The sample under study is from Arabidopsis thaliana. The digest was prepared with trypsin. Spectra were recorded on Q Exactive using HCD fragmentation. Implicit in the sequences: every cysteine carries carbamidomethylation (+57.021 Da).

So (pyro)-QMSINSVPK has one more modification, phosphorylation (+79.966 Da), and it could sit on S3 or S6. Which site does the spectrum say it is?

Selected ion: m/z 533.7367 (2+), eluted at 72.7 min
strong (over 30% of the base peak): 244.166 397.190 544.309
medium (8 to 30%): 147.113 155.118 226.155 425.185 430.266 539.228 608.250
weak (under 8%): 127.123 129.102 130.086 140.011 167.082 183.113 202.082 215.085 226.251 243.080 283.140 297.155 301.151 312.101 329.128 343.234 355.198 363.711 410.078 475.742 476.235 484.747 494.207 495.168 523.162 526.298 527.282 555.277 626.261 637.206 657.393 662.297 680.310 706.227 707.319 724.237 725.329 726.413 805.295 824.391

b3 at 410.078, y4 at 430.266 and y5 at 544.309: consistent with S3, not with S6. The site of modification is S3; the peptide is (pyro)-QMS(ph)INSVPK.

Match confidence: 0.99
Fragment assignments:
- y1-H2O, 129.102
- y1-NH3, 130.086
- y1, 147.113
- NS internal, 202.082
- a2, 215.085
- y2-H2O, 226.155
- b2, 243.080
- y2, 244.166
- NSV-H2O internal, 283.140
- NSV internal, 301.151
- b3-H3PO4, 312.101
- y3, 343.234
- y7-H3PO4++, 363.711
- b3, 410.078
- b4-H3PO4, 425.185
- y4, 430.266
- precursor-H3PO4++, 484.747
- a4, 495.168
- b4, 523.162
- y5-H2O, 526.298
- y5-NH3, 527.282
- b5-H3PO4, 539.228
- y5, 544.309
- b6-H3PO4, 626.261
- b5, 637.206
- y6, 657.393
- b6-H2O, 706.227
- b6, 724.237
- b7-H3PO4, 725.329
- y7-H3PO4, 726.413
- b7-H2O, 805.295
- y7, 824.391